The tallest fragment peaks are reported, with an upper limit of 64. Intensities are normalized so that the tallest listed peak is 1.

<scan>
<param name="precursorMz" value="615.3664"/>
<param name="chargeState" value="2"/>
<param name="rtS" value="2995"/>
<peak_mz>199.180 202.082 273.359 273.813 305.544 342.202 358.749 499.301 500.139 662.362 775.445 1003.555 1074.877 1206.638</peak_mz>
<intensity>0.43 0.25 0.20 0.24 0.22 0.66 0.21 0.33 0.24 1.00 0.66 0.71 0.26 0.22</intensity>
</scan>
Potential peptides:
1. LLDLLYGGPLR 0.99
Mods: none; Share of listed intensity explained: 67%; Protein's organism: Chlorobaculum tepidum; Measured neutral mass: 1228.718 Da
Peak labels: 662.362 -> y6, 1003.555 -> y9, 775.445 -> y7, 342.202 -> b3, 199.180 -> a2, 499.301 -> y5

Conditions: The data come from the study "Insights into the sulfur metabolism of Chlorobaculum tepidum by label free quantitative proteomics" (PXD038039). Sample organism: Chlorobaculum tepidum TLS. Sample conditions: material: extracellular sulfur globules; time: 20 hours post incubation. The proteins had been digested by trypsin. Ions fragmented via HCD.